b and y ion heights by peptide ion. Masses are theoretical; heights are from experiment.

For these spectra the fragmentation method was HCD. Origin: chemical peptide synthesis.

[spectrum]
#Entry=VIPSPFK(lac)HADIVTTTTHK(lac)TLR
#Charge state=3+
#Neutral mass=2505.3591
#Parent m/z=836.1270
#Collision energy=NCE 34
mass,RA %,assignment
175.119,50,y1
213.160,32,b2
288.203,8,y2
363.716,22,y5^2
389.251,17,y3
414.240,11,y6^2
464.764,9,y7^2
515.288,13,y8^2
565.812,19,y9^2
582.806,5,b10^2
589.367,31,y4
615.346,4,y10^2
671.888,4,y11^2
726.426,42,y5
739.406,4,b13^2
764.920,14,y13^2
827.473,39,y6
833.450,47,y14^2
928.521,42,y7
933.508,18,y15^2
1007.042,5,y16^2
1029.569,57,y8
1055.568,52,y17^2
1099.084,12,y18^2
1130.616,100,y9
1147.611,48,y19^2
1164.605,13,b10
1166.631,8,b20^2
1229.685,51,y10
1342.769,23,y11
1457.796,31,y12
1528.833,46,y13
1665.892,33,y14

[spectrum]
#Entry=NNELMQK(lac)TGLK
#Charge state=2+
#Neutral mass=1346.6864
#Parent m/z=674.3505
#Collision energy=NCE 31
mass,RA %,assignment
147.113,28,y1
229.093,100,b2
260.197,13,y2
317.218,29,y3
358.136,72,b3
373.724,1,y6^2
418.266,44,y4
439.244,2,y7^2
471.220,19,b4
495.786,1,y8^2
544.756,2,b9^2
602.260,5,b5
618.382,40,y5
730.319,1,b6
746.441,41,y6
877.481,87,y7
930.435,1,b7
990.565,64,y8
1088.504,1,b9
1119.608,28,y9
1201.588,1,b10

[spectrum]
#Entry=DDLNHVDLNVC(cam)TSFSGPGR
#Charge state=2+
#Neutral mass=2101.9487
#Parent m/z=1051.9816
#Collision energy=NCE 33
mass,RA %,assignment
175.119,16,y1
231.061,4,b2
329.193,4,y3
344.145,5,b3
386.215,8,y4
458.188,6,b4
473.247,11,y5
595.247,54,b5
620.315,8,y6
694.315,29,b6
707.347,8,y7
808.395,12,y8
809.342,19,b7
823.391,23,y15^2
880.413,5,y16^2
922.427,11,b8
968.425,31,y9
994.468,4,y18^2
1036.469,7,b9
1067.494,26,y10
1135.538,6,b10
1181.537,36,y11
1294.621,35,y12
1409.648,100,y13
1508.716,45,y14
1645.775,8,y15
1717.749,4,b15

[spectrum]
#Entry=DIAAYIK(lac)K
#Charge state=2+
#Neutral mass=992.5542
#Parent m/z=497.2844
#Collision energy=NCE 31
mass,RA %,assignment
147.113,8,y1
229.118,73,b2
300.155,30,b3
312.192,6,y4^2
347.229,59,y2
347.710,1,y5^2
371.193,7,b4
383.229,1,y6^2
424.232,1,b7^2
460.313,31,y3
534.256,2,b5
623.376,39,y4
647.340,1,b6
694.413,45,y5
765.451,100,y6
847.456,1,b7
878.535,1,y7

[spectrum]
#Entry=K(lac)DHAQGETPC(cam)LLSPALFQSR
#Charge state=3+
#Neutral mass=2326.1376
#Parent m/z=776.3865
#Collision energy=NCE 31
mass,RA %,assignment
175.119,56,y1
316.150,16,b2
355.167,10,b6^2
390.210,1,y3
409.730,4,y7^2
419.688,10,b7^2
453.209,1,b3
453.246,6,y8^2
470.212,13,b8^2
518.738,3,b9^2
537.278,21,y4
566.330,2,y10^2
650.362,18,y5
652.305,9,b5
694.871,7,y12^2
721.399,8,y6
755.354,10,b13^2
818.452,100,y7
838.369,19,b7
905.484,62,y8
939.417,43,b8
969.475,4,b17^2
1018.568,18,y9
1131.652,9,y10

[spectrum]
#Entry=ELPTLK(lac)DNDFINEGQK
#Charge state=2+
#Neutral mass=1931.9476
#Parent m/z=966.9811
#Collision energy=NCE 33
mass,RA %,assignment
147.113,25,y1
243.134,21,b2
275.171,7,y2
332.193,57,y3
441.234,14,b4
461.235,37,y4
554.318,3,b5
575.278,88,y5
688.362,34,y6
754.435,5,b6
835.431,37,y7
845.918,54,y14^2
950.458,21,y8
1064.501,42,y9
1179.528,100,y10
1379.644,81,y11
1492.728,21,y12
1593.776,14,y13
1690.828,10,y14